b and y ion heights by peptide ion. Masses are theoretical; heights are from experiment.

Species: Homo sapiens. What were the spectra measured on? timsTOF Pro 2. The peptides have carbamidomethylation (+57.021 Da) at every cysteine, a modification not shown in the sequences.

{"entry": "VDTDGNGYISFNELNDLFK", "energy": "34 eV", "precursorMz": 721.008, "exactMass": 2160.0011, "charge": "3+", "x": [294.181,316.150,431.177,488.199,496.756,522.292,570.290,602.242,636.335,659.263,749.419,822.326,878.462,935.411,992.505,1022.443,1139.573,1226.605,1339.689,1412.596,1502.753], "height": [100,29,48,71,56,55,47,37,56,56,36,20,20,21,59,27,30,46,12,39,21], "assignment": ["y2","b3","b4","b5","y8^2","y4","y9^2","b6","y5","b7","y6","b8","y7","b9","y8","b10","y9","y10","y11","b13","y12"]}

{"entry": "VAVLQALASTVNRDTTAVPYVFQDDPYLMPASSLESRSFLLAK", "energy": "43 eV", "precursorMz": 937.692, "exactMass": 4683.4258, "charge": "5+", "x": [270.181,444.318,511.324,582.361,678.419,695.445,719.904,753.420,766.482,770.428,818.940,820.952,853.514,856.471,875.482,906.005,921.552,954.531,957.014,1005.540,1036.063,1063.054,1085.597,1120.567,1163.678,1184.596,1258.130,1337.742,1437.723,1438.801,1505.832], "height": [26,28,35,54,17,21,58,67,33,47,29,38,40,32,56,52,19,100,49,88,47,44,38,35,37,45,41,38,40,27,32], "assignment": ["b3","y4","b5","b6","y6","b7","b14^2","y14^2","b8","b15^2","y15^2","b16^2","b9","b17^2","y16^2","b18^2","y8","b19^2","y17^2","y18^2","b20^2","y19^2","b21^2","y20^2","y10","y21^2","y22^2","y12","y25^2","b14","y14"]}

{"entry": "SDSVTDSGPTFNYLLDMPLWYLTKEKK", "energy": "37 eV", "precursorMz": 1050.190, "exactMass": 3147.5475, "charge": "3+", "x": [490.214,605.241,633.393,653.382,692.273,718.902,749.295,1028.053,1200.637,1229.148,1272.664,1330.177,1380.701,1437.681], "height": [60,60,48,88,41,100,75,70,50,32,53,82,75,64], "assignment": ["b5","b6","y5","y10^2","b7","y11^2","b8","y16^2","y19^2","y20^2","y21^2","y22^2","y23^2","b25^2"]}

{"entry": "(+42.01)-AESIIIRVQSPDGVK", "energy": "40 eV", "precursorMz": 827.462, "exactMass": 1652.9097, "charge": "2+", "x": [303.203,330.130,443.214,515.282,556.298,602.314,730.373,825.483,829.441,924.551,985.543,1052.610,1098.627,1139.642,1211.711,1351.722,1408.743,1411.827,1507.812], "height": [100,62,49,63,52,47,29,39,60,25,43,78,54,39,31,32,34,40,66], "assignment": ["y3","b3","b4","y5","b5","y6","y7","b7","y8","b8","y9","b9","y10","b10","y11","b12","b13","y13","b14"]}

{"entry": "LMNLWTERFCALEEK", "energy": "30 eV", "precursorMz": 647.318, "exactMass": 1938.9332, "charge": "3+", "x": [245.132,276.155,359.175,472.259,589.319,591.285,596.303,641.808,658.338,734.848,749.350,759.386,791.390,848.412,896.418,913.932,1422.666,1664.792], "height": [29,30,54,21,27,30,33,82,32,73,30,30,31,100,22,51,28,10], "assignment": ["b2","y2","b3","b4","y5","y9^2","b9^2","y10^2","b5","y11^2","y6","b6","y12^2","y13^2","y7","y14^2","b11","b13"]}

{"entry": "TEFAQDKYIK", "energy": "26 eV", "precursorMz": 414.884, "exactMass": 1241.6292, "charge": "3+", "x": [260.197,423.260,433.243,492.227,506.777,551.355,666.382,794.441,865.478,983.447], "height": [58,100,43,10,41,36,28,29,37,31], "assignment": ["y2","y3","y7^2","b8^2","y8^2","y4","y5","y6","y7","b8"]}

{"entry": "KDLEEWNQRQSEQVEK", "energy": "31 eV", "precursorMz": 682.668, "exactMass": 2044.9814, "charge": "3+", "x": [276.155,357.213,503.282,615.298,623.313,632.325,716.352,772.360,780.874,801.378,836.390,845.395,847.416,885.924,901.937,950.445,959.451,1560.740], "height": [83,36,58,63,76,46,90,100,48,34,73,73,50,82,70,67,83,50], "assignment": ["y2","b3","y4","b5","y10^2","y5","y11^2","b12^2","y12^2","b6","b13^2","y13^2","y7","b14^2","y14^2","b15^2","y15^2","y12"]}

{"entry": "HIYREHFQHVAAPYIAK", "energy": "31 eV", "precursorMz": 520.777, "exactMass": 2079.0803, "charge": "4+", "x": [251.150,296.179,331.234,350.182,414.214,416.750,418.712,485.279,492.246,494.297,556.275,570.315,591.350,624.805,662.387,674.339,699.357,709.857,733.424,745.376,832.493,836.416,875.434,915.476,983.485,1111.543,1248.602], "height": [23,63,60,49,54,44,83,4,46,33,62,45,73,100,73,64,56,86,38,49,29,48,4,4,24,9,17], "assignment": ["b2","y5^2","y3","b5^2","b3","y8^2","b6^2","y9^2","b7^2","y4","b8^2","b4","y5","b9^2","y6","b10^2","b5","b11^2","y7","b12^2","y8","b6","b14^2","y15^2","b7","b8","b9"]}

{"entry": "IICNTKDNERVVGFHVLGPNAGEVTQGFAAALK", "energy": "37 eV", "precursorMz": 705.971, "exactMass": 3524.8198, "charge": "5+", "x": [310.692,331.234,387.206,402.271,473.308,501.249,596.322,602.297,620.377,677.398,805.457,822.441,823.920,845.419,892.449,906.504,941.983,998.525,1005.573,1027.036,1134.615,1191.637,1196.613,1244.605,1261.134,1262.674,1499.763], "height": [88,57,39,88,75,57,96,63,100,88,94,89,57,82,28,88,37,59,51,56,44,21,43,48,47,63,7], "assignment": ["y6^2","y3","b3","y4","y5","b4","y12^2","b5","y6","y7","y8","y17^2","b14^2","b7","b15^2","y9","b16^2","b17^2","y10","b18^2","y11","y12","b22^2","b10","b23^2","y13","b13"]}

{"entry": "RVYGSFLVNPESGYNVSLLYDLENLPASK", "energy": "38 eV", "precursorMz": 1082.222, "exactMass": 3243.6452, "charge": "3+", "x": [402.235,419.240,515.319,575.293,629.362,710.362,731.893,758.404,785.388,823.446,842.410,871.488,891.944,922.515,935.460,986.515,992.002,992.007,1036.557,1048.544,1105.055,1149.579,1162.076,1244.131,1262.653,1262.663,1308.653,1341.687,1349.685,1365.674,1413.714,1422.216,1462.779], "height": [92,40,46,69,41,41,61,75,33,14,59,26,69,39,48,46,55,35,46,94,27,57,50,100,58,87,49,34,26,45,50,45,13], "assignment": ["y4","b3","y5","y10^2","y6","b6","y13^2","y7","b14^2","b7","b15^2","y8","b16^2","b8","b17^2","y9","b18^2","y18^2","b9","b19^2","y20^2","y10","y21^2","b22^2","b11","y11","b23^2","y24^2","b12","b24^2","y26^2","b25^2","y13"]}

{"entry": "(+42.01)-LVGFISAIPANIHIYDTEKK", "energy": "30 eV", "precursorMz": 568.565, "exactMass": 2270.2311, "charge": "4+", "x": [275.208,448.740,505.298,517.269,620.325,630.833,666.351,688.390,714.878,771.420,783.388,806.938,850.454,896.472,1033.531,1146.615,1238.714,1331.695,1428.748], "height": [13,18,19,19,14,35,68,15,100,14,23,15,19,15,12,9,8,2,6], "assignment": ["y2","y7^2","y4","y8^2","y5","y10^2","y11^2","b13^2","y12^2","y13^2","y6","y14^2","y15^2","y7","y8","y9","b12","y11","y12"]}